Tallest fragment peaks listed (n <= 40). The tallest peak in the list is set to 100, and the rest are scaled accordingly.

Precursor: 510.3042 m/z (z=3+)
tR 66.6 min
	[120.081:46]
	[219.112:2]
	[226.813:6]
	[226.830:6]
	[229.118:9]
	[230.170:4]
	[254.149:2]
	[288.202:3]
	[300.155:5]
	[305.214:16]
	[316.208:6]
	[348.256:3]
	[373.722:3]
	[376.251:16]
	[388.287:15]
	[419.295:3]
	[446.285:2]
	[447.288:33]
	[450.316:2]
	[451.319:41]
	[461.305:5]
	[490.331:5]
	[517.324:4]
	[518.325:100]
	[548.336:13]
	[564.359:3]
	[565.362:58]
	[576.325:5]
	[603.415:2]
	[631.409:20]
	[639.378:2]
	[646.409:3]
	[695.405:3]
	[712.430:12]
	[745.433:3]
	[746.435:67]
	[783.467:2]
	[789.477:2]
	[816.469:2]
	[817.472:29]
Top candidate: [TMTpro]-AAALDAFNK[TMTpro]
Conf.: secure, 99%
Monoisotopic mass: 1527.8906 Da
Precursor mass error: +0.1 ppm
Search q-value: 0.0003
Protein match: Uncharacterized protein (Bd0161, Q6MRC7)
Position in protein: 299-307
Taxon: Bdellovibrio bacteriovorus
Neutral mass: 1527.891 Da
Order not shown by the fragments: none
Peak identities: 120.081 = imm(F) | 219.112 = internal AF | 229.118 = internal LD | 300.155 = internal ALD | 305.214 = tag ion | 348.256 = a1 | 376.251 = b1 | 419.295 = a2 | 447.288 = b2 | 451.319 = y1 | 490.331 = a3 | 518.325 = b3 | 548.336 = y2-NH3 | 565.362 = y2 | 603.415 = a4 | 631.409 = b4 | 695.405 = y3-NH3 | 712.430 = y3 | 746.435 = b5 | 783.467 = y4 | 789.477 = a6 | 817.472 = b6

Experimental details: Species: Bdellovibrio bacteriovorus HD100. Recorded for this sample: strain: HD100 and K-12 MG1655; material: cell pellet; genotype: wild type; medium: Ca/HEPES buffer. Digest: trypsin. For these measurements the instrument was Orbitrap Fusion Lumos.